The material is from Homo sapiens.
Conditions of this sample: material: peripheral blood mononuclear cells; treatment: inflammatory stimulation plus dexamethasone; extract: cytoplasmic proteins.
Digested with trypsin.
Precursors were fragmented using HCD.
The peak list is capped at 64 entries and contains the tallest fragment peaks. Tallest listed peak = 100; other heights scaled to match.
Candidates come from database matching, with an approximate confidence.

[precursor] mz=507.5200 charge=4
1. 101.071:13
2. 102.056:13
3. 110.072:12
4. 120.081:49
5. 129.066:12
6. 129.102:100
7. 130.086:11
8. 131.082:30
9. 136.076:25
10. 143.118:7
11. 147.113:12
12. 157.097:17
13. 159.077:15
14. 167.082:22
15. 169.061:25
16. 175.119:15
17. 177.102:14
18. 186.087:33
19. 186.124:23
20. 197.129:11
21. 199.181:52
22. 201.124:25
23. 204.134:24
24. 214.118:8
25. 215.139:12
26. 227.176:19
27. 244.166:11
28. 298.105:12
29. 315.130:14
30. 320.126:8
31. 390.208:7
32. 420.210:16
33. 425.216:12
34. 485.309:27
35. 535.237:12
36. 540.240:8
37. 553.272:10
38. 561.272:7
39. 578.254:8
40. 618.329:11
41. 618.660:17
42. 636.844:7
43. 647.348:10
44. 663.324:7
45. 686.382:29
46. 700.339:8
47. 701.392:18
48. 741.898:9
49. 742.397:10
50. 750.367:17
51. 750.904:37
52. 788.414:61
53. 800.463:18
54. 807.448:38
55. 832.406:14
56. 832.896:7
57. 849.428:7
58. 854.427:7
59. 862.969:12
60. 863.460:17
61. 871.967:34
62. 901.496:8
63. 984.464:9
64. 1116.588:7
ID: VGQEIEVRPGIVSKDSEGK
Estimated confidence: 90%
Mods: none; Monoisotopic mass: 2026.0695 Da; Intensity explained: 44%; Backbone bonds with an ion: 14 of 18; Precursor neutral mass: 2026.051 Da; Order taken from the database: V1-G2, P9-I11, S16-E17
Annotated peaks:
mz,ion
101.071,imm Q
102.056,imm E
129.102,a2
130.086,y1-NH3
147.113,y1
157.097,b2
186.124,y2-H2O
204.134,y2
315.130,internal GQE
420.210,y4
425.216,y8^2+
535.237,y5
636.844,y12^2+
663.324,y6
686.382,y13^2+
741.898,y14-H2O^2+
742.397,y14-NH3^2+
750.367,y7
750.904,y14^2+
807.448,y15^2+
832.406,y8-NH3
849.428,y8
862.969,y16-H2O^2+
863.460,y16-NH3^2+
871.967,y16^2+
1116.588,y11